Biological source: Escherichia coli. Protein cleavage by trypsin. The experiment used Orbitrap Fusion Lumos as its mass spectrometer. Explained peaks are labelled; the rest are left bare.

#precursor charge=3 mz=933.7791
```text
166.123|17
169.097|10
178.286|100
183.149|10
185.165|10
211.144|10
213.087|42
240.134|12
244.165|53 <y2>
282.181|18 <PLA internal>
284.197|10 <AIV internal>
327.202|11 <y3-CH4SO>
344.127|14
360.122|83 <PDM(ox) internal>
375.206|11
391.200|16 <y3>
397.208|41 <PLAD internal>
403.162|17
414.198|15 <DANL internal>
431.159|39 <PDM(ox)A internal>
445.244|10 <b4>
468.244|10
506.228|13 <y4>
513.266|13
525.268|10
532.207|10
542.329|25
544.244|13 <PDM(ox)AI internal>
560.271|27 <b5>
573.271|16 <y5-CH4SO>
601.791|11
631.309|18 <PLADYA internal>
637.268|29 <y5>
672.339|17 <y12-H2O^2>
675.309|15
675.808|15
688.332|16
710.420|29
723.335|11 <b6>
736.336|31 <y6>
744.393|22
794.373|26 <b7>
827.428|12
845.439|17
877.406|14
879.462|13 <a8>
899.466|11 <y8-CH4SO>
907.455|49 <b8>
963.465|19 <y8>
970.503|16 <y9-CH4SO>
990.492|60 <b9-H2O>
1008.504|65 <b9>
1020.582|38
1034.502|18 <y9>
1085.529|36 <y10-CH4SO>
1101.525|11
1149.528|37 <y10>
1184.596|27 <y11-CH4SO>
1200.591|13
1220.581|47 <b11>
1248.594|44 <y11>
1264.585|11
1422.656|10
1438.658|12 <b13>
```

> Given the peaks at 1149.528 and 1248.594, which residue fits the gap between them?
Measured gap 99.066 versus residue mass 99.068: a match to valine (V).

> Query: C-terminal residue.
Lysine, i.e. K.

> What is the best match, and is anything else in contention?
YPLADYALTPDM(ox)AIVDANLVMDM(ox)PK
Estimated confidence: confident
Close rivals: -

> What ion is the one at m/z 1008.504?
Ion b9 is the peak at m/z 1008.504: the first 9 residues (YPLADYALT), charge 1+.

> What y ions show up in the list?
y2, y3, y4, y5, y6, y8, y9, y10 and y11.

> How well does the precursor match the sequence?
Error in ppm: -2.2 (calculated m/z 933.7812).